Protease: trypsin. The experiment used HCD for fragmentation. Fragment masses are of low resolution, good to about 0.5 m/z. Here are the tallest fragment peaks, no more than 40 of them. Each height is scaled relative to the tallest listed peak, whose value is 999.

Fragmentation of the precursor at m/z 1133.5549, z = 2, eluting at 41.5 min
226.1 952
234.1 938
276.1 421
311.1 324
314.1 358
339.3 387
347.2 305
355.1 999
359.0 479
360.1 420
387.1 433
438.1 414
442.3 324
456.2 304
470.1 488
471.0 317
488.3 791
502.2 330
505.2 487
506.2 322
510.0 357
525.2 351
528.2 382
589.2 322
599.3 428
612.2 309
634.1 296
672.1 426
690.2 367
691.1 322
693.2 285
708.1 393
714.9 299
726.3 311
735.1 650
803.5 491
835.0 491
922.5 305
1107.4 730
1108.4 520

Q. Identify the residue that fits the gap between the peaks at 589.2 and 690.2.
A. With a residue mass of 101.0, threonine (T) matches the gap of 101.0.

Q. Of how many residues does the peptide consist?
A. 21 residues in total.

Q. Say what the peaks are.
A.
234.1	y2
314.1	b3
347.2	y3
505.2	y5
589.2	b5
634.1	y6
672.1	b6-H2O
690.2	b6
1107.4	y11
1108.4	y11 13C

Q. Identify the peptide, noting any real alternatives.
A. AIEQM[Oxidation]TMPQLGESVTEGTISK, probability 95%

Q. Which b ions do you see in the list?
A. b3, b5 and b6.

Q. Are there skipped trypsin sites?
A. No site was missed.

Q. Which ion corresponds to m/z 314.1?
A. That's b3 at m/z 314.1, in other words the first 3 residues (AIE), charge 1+.